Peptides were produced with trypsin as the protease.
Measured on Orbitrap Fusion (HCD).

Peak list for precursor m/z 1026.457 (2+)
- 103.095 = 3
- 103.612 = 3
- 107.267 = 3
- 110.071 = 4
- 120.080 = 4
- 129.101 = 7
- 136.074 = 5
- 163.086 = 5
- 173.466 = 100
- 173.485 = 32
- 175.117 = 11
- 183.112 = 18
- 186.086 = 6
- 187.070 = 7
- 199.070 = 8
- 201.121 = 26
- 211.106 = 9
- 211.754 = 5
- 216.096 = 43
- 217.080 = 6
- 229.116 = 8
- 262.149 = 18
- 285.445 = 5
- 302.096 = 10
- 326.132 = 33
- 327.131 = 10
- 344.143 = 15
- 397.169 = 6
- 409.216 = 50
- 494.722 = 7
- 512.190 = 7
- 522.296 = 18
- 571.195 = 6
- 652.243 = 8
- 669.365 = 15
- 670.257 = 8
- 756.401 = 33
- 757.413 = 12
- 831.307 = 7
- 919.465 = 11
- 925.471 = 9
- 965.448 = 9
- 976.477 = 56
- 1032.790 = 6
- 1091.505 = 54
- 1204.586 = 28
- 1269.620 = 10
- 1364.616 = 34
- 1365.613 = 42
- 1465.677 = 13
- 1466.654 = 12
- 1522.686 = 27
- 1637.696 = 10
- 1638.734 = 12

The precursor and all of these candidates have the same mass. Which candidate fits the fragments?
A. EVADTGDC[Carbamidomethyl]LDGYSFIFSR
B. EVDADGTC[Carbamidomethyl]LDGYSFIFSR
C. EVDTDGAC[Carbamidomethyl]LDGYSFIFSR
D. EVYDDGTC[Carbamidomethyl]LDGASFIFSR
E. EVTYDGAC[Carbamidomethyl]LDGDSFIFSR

Best fit: B
b and y ion matches: 13 for A, 16 for B, 13 for C, 7 for D and 7 for E.

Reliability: near certain
What each peak is: 175.117 y1; 262.149 y2; 409.216 y3; 522.296 y4; 669.365 y5; 756.401 y6; 919.465 y7; 976.477 y8; 1091.505 y9; 1204.586 y10; 1364.616 y11; 1465.677 y12; 1522.686 y13; 1637.696 y14; 229.116 b2; 344.143 b3; 211.106 b2-H2O; 326.132 b3-H2O; 397.169 b4-H2O; 512.190 b5-H2O; 670.257 b7-H2O; 201.121 a2; 187.070 internal DA; 302.096 internal DAD; 120.080 F immonium; 136.074 Y immonium; 1365.613 y11 iso1